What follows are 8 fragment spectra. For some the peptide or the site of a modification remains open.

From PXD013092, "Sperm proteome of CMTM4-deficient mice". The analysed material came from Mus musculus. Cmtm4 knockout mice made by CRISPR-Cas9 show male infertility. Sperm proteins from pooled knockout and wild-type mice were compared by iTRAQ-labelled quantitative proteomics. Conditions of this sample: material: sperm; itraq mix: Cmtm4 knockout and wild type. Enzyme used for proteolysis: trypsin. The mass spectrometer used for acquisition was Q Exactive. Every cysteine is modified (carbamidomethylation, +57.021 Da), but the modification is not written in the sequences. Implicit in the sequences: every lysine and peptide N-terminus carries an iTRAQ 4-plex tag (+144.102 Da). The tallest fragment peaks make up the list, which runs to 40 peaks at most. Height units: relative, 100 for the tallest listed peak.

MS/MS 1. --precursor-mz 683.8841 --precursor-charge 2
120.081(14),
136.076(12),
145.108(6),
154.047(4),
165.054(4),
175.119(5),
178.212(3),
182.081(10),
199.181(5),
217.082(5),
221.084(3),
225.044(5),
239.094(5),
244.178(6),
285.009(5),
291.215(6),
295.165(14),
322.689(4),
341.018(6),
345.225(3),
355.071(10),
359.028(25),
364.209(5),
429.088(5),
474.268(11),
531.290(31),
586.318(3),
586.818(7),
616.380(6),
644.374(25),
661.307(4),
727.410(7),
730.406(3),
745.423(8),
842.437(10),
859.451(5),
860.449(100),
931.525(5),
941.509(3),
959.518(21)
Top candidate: VTEGLTDVILY (prob. 0.99)
Cleavages seen: 10 of 10
Peptide ends: one end was not made by the enzyme
Order not fixed by the main ion series: none
Explained peaks:
120.081(14) "unknown",
136.076(12) "imm(Y)",
145.108(6) "tag ion",
154.047(4) "unknown",
165.054(4) "unknown",
175.119(5) "unknown",
178.212(3) "unknown",
182.081(10) "y1",
199.181(5) "unknown",
217.082(5) "int(TD)",
221.084(3) "unknown",
225.044(5) "unknown",
239.094(5) "unknown",
244.178(6) "b1",
285.009(5) "unknown",
291.215(6) "unknown",
295.165(14) "y2",
322.689(4) "unknown",
341.018(6) "unknown",
345.225(3) "b2",
355.071(10) "unknown",
359.028(25) "unknown",
364.209(5) "unknown",
429.088(5) "unknown",
474.268(11) "b3",
531.290(31) "b4",
586.318(3) "unknown",
586.818(7) "unknown",
616.380(6) "a5",
644.374(25) "b5",
661.307(4) "unknown",
727.410(7) "b6-H2O",
730.406(3) "unknown",
745.423(8) "b6",
842.437(10) "b7-H2O",
859.451(5) "unknown",
860.449(100) "b7",
931.525(5) "a8",
941.509(3) "b8-H2O",
959.518(21) "b8"

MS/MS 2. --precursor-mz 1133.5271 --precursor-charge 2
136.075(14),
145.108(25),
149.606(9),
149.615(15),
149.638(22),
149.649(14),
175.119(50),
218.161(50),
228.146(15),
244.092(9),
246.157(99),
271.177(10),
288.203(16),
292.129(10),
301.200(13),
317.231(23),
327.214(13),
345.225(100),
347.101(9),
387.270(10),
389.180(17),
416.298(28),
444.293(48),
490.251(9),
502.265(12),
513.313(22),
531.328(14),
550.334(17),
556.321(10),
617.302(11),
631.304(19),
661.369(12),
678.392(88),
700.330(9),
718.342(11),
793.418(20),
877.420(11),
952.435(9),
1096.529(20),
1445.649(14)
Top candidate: TVVSCEGYESSEDQYVLR isolated at M+1 (prob. 0.99)
Cleavages seen: 13 of 17
Order not fixed by the main ion series: C5-E6, Y8-E9, S10-E12
Explained peaks:
136.075(14) "imm(Y)",
145.108(25) "tag ion",
149.606(9) "unknown",
149.615(15) "unknown",
149.638(22) "unknown",
149.649(14) "unknown",
175.119(50) "y1",
218.161(50) "a1",
228.146(15) "unknown",
244.092(9) "int(DQ)",
246.157(99) "b1",
271.177(10) "y2-NH3",
288.203(16) "y2",
292.129(10) "int(QY)",
301.200(13) "unknown",
317.231(23) "a2",
327.214(13) "b2-H2O",
345.225(100) "b2",
347.101(9) "int(CEG)",
387.270(10) "y3",
389.180(17) "unknown",
416.298(28) "a3",
444.293(48) "b3",
490.251(9) "unknown",
502.265(12) "unknown",
513.313(22) "b4-H2O",
531.328(14) "b4",
550.334(17) "y4",
556.321(10) "unknown",
617.302(11) "unknown",
631.304(19) "unknown",
661.369(12) "y5-NH3",
678.392(88) "y5",
700.330(9) "unknown",
718.342(11) "unknown",
793.418(20) "y6",
877.420(11) "b7",
952.435(9) "unknown",
1096.529(20) "y9",
1445.649(14) "y12"

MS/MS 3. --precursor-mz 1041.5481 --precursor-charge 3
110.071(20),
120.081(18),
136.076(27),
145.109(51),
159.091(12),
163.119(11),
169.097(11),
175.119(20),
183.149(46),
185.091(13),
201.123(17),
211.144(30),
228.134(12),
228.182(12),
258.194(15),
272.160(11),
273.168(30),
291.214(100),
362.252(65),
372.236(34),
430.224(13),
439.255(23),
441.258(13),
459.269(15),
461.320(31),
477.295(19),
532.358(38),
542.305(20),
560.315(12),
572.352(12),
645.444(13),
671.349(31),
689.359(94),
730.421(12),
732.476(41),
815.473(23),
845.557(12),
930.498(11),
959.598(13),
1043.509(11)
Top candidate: QVSTEPSSTSSSSSDPILDLNISLAVAK isolated at M+1 (prob. 0.90)
Cleavages seen: 13 of 27
Order not fixed by the main ion series: P6-L20
Explained peaks:
110.071(20) "unknown",
120.081(18) "unknown",
136.076(27) "unknown",
145.109(51) "tag ion",
159.091(12) "unknown",
163.119(11) "unknown",
169.097(11) "unknown",
175.119(20) "unknown",
183.149(46) "int(PI-CO)",
185.091(13) "int(PS)",
201.123(17) "int(IS)",
211.144(30) "int(PI)",
228.134(12) "int(LN)",
228.182(12) "unknown",
258.194(15) "unknown",
272.160(11) "int(SLA)",
273.168(30) "b1",
291.214(100) "y1",
362.252(65) "y2",
372.236(34) "b2",
430.224(13) "unknown",
439.255(23) "int(DPIL)",
441.258(13) "b3-H2O",
459.269(15) "b3",
461.320(31) "y3",
477.295(19) "unknown",
532.358(38) "y4",
542.305(20) "b4-H2O",
560.315(12) "b4",
572.352(12) "unknown",
645.444(13) "y5",
671.349(31) "b5-H2O",
689.359(94) "b5",
730.421(12) "unknown",
732.476(41) "y6",
815.473(23) "unknown",
845.557(12) "y7",
930.498(11) "unknown",
959.598(13) "y8",
1043.509(11) "b9-H2O"

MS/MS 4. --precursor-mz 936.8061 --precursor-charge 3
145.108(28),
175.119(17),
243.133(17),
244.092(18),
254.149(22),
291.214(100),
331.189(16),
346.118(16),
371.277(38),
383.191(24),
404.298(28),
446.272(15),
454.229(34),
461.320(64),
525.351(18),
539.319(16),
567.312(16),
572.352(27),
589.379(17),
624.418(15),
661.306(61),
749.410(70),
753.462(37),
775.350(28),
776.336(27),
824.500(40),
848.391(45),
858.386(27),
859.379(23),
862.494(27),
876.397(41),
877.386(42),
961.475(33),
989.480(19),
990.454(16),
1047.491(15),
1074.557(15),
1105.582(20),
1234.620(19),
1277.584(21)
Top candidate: WNTDN[Deamidated]TLGTEIAIEDQICQGLK (prob. 0.20); WNTDNTLGTEIAIEDQICQGLK isolated at M+1 (prob. 0.20); anything else (prob. 0.60)
Deamidation and a 13C precursor both add about 1 Da.
Explained peaks, assuming the first:
145.108(28) "tag ion",
175.119(17) "unknown",
243.133(17) "int(EI)",
244.092(18) "int(DQ)",
254.149(22) "unknown",
291.214(100) "y1",
331.189(16) "b1",
346.118(16) "int(CQG)",
371.277(38) "unknown",
383.191(24) "unknown",
404.298(28) "y2",
446.272(15) "unknown",
454.229(34) "unknown",
461.320(64) "y3",
525.351(18) "unknown",
539.319(16) "unknown",
567.312(16) "unknown",
572.352(27) "y4-NH3",
589.379(17) "y4",
624.418(15) "unknown",
661.306(61) "b4",
749.410(70) "y5",
753.462(37) "unknown",
775.350(28) "unknown",
776.336(27) "b5",
824.500(40) "unknown",
848.391(45) "unknown",
858.386(27) "unknown",
859.379(23) "b6-H2O",
862.494(27) "y6",
876.397(41) "unknown",
877.386(42) "b6",
961.475(33) "unknown",
989.480(19) "unknown",
990.454(16) "b7",
1047.491(15) "b8",
1074.557(15) "y18++",
1105.582(20) "y8",
1234.620(19) "y9",
1277.584(21) "b10"

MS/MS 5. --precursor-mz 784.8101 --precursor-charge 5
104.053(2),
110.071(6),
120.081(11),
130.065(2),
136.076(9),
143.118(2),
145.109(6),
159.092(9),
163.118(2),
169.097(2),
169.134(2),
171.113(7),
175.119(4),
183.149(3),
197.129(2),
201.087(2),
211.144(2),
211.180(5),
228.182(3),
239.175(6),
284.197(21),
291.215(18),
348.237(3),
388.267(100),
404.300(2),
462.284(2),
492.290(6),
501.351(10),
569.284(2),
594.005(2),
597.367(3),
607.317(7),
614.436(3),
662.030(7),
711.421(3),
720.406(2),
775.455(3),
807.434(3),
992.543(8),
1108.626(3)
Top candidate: TIGTKPVAHIDQFTADMLGSAELAEEVSLN[Deamidated]GSGK (prob. 0.90)
Cleavages seen: 10 of 33
Order not fixed by the main ion series: T1-H9, I10-D11, F13-D16, M17-V27, G31-S32
Explained peaks:
104.053(2) "imm(M)",
110.071(6) "imm(H)",
120.081(11) "imm(F)",
130.065(2) "unknown",
136.076(9) "unknown",
143.118(2) "int(IG-CO)",
145.109(6) "tag ion",
159.092(9) "unknown",
163.118(2) "unknown",
169.097(2) "unknown",
169.134(2) "int(PV-CO)",
171.113(7) "int(IG)",
175.119(4) "unknown",
183.149(3) "unknown",
197.129(2) "int(PV)",
201.087(2) "int(AE)",
211.144(2) "unknown",
211.180(5) "unknown",
228.182(3) "unknown",
239.175(6) "unknown",
284.197(21) "unknown",
291.215(18) "y1",
348.237(3) "y2",
388.267(100) "a3",
404.300(2) "unknown",
462.284(2) "unknown",
492.290(6) "y4",
501.351(10) "unknown",
569.284(2) "unknown",
594.005(2) "unknown",
597.367(3) "b9++",
607.317(7) "y5",
614.436(3) "unknown",
662.030(7) "b16+++",
711.421(3) "b11++",
720.406(2) "y6",
775.455(3) "b12++",
807.434(3) "y7",
992.543(8) "b16++",
1108.626(3) "unknown"

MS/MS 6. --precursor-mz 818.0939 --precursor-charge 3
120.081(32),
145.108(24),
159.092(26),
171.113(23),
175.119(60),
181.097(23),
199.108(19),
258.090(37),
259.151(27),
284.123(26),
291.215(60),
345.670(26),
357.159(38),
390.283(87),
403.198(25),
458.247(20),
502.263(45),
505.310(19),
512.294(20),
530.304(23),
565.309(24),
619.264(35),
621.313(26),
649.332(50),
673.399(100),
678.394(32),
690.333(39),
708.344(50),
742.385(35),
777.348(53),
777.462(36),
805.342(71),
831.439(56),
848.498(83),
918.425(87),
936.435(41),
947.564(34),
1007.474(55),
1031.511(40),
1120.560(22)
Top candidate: QECGWLLPTMTGFLPADVK isolated at M+1 (prob. 0.90)
Cleavages seen: 8 of 18
Order not fixed by the main ion series: Q1-G4, P8-L14, P15-A16
Explained peaks:
120.081(32) "imm(F)",
145.108(24) "tag ion",
159.092(26) "imm(W)",
171.113(23) "unknown",
175.119(60) "unknown",
181.097(23) "unknown",
199.108(19) "unknown",
258.090(37) "unknown",
259.151(27) "unknown",
284.123(26) "int(PAD)",
291.215(60) "y1",
345.670(26) "unknown",
357.159(38) "unknown",
390.283(87) "y2",
403.198(25) "unknown",
458.247(20) "unknown",
502.263(45) "unknown",
505.310(19) "y3",
512.294(20) "unknown",
530.304(23) "unknown",
565.309(24) "unknown",
619.264(35) "b4",
621.313(26) "unknown",
649.332(50) "unknown",
673.399(100) "y5",
678.394(32) "unknown",
690.333(39) "unknown",
708.344(50) "unknown",
742.385(35) "unknown",
777.348(53) "a5",
777.462(36) "unknown",
805.342(71) "b5",
831.439(56) "unknown",
848.498(83) "unknown",
918.425(87) "b6",
936.435(41) "unknown",
947.564(34) "unknown",
1007.474(55) "unknown",
1031.511(40) "b7",
1120.560(22) "unknown"

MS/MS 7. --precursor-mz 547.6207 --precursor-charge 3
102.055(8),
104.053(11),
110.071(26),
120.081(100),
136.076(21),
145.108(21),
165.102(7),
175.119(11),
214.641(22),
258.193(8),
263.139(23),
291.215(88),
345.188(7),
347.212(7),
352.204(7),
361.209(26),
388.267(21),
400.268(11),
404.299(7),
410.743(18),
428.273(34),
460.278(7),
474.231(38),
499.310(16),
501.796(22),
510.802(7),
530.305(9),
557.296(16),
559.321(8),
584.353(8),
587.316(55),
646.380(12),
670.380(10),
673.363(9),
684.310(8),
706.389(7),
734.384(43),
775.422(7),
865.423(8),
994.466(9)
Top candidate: AEELFMEFAHK isolated at M+1 (prob. 0.99)
Cleavages seen: 9 of 10
Order not fixed by the main ion series: A1-E2
Explained peaks:
102.055(8) "imm(E)",
104.053(11) "imm(M)",
110.071(26) "imm(H)",
120.081(100) "imm(F)",
136.076(21) "unknown",
145.108(21) "tag ion",
165.102(7) "unknown",
175.119(11) "unknown",
214.641(22) "y2++",
258.193(8) "unknown",
263.139(23) "unknown",
291.215(88) "y1",
345.188(7) "b2",
347.212(7) "unknown",
352.204(7) "unknown",
361.209(26) "unknown",
388.267(21) "unknown",
400.268(11) "unknown",
404.299(7) "unknown",
410.743(18) "unknown",
428.273(34) "y2",
460.278(7) "unknown",
474.231(38) "b3",
499.310(16) "y3",
501.796(22) "unknown",
510.802(7) "unknown",
530.305(9) "unknown",
557.296(16) "unknown",
559.321(8) "a4",
584.353(8) "unknown",
587.316(55) "b4",
646.380(12) "y4",
670.380(10) "unknown",
673.363(9) "unknown",
684.310(8) "unknown",
706.389(7) "a5",
734.384(43) "b5",
775.422(7) "y5",
865.423(8) "b6",
994.466(9) "b7"

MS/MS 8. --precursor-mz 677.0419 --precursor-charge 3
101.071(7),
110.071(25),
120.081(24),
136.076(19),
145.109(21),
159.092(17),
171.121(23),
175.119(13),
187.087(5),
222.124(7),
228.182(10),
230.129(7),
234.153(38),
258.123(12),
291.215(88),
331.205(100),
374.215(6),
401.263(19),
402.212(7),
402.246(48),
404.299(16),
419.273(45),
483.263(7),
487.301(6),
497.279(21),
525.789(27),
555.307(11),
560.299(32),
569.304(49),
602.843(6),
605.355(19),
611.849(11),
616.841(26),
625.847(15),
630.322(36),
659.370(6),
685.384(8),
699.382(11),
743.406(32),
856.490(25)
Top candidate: TGAICAIDYTWNLLK isolated at M+2 (prob. 0.30); SVQRTRTTSGPPTRPSR isolated at M+1 (prob. 0.20); anything else (prob. 0.50)
The fragments do not clearly separate these candidates.
Explained peaks, assuming the first:
101.071(7) "unknown",
110.071(25) "unknown",
120.081(24) "unknown",
136.076(19) "imm(Y)",
145.109(21) "tag ion",
159.092(17) "imm(W)",
171.121(23) "unknown",
175.119(13) "unknown",
187.087(5) "unknown",
222.124(7) "unknown",
228.182(10) "unknown",
230.129(7) "unknown",
234.153(38) "unknown",
258.123(12) "unknown",
291.215(88) "y1",
331.205(100) "unknown",
374.215(6) "b3",
401.263(19) "unknown",
402.212(7) "unknown",
402.246(48) "unknown",
404.299(16) "y2",
419.273(45) "unknown",
483.263(7) "unknown",
487.301(6) "b4",
497.279(21) "unknown",
525.789(27) "unknown",
555.307(11) "unknown",
560.299(32) "unknown",
569.304(49) "unknown",
602.843(6) "unknown",
605.355(19) "unknown",
611.849(11) "unknown",
616.841(26) "unknown",
625.847(15) "unknown",
630.322(36) "unknown",
659.370(6) "unknown",
685.384(8) "unknown",
699.382(11) "unknown",
743.406(32) "unknown",
856.490(25) "unknown"